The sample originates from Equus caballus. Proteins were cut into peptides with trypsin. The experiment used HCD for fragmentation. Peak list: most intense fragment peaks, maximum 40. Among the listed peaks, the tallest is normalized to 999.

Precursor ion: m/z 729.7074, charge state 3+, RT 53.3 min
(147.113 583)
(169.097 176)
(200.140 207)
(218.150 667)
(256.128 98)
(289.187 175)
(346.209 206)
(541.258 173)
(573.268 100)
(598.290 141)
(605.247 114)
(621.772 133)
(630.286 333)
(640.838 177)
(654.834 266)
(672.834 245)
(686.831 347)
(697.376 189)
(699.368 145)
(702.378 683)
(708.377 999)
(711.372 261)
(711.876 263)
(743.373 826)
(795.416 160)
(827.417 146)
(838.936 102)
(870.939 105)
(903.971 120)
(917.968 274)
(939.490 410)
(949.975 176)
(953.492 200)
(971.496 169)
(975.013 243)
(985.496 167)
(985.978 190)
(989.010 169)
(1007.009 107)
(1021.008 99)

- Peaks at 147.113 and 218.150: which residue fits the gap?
  With a residue mass of 71.037, alanine (A) matches the gap of 71.037.

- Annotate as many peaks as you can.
  y(1) = 147.11, y(2) = 218.15, y(3) = 289.19, y(4) = 346.21, y(8) = 702.38, b(4) = 605.25, b(10)^2 = 573.27, b(11)^2 = 630.29, b(12)^2 = 686.83, b(13)^2 = 743.37, b(15)^2 = 827.42, b(16)^2 = 870.94, b(18)^2 = 949.98, b(19)^2 = 985.50, b(20)^2 = 1021.01, y(2)-H2O = 200.14, b(11)-NH3^2 = 621.77, precursor-CH4SO^3 = 708.38, PA internal = 169.10, PAS internal = 256.13

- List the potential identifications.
  M(ox)WRDGRGAAQNIIPASTGAAK, probability 0.98

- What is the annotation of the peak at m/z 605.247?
  m/z: 605.247 | Ion: b(4) | Description: the first 4 residues (MWRD), charge 1+